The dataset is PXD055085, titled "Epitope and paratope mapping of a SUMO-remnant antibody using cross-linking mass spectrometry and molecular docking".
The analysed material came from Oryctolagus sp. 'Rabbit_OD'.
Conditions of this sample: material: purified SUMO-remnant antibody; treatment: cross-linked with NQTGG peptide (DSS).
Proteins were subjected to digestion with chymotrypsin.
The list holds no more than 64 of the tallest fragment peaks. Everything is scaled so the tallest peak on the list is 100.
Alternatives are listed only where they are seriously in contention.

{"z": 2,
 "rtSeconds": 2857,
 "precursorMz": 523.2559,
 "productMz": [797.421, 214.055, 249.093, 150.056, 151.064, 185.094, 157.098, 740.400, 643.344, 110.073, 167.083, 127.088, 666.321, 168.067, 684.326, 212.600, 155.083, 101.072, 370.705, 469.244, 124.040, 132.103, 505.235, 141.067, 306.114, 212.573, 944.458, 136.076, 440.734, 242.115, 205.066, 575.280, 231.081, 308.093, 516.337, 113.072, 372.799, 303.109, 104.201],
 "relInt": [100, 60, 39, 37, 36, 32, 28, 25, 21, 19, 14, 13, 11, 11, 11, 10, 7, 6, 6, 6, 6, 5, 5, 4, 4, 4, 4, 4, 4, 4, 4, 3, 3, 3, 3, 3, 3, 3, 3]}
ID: TM(+15.99)GPPREEL, secure
Share of listed intensity explained: 43% | Bond coverage: 5 of 8 | Order not fixed by the main ion series: P5-E8
Annotated peaks:
ion	m/z
y1	132.103
b2-CH4SO	185.094
b2-H2O	231.081
b3-CH4SO	242.115
b2	249.093
b3	306.114
y6²⁺	370.705
y5	643.344
y6	740.400
y7	797.421
y8	944.458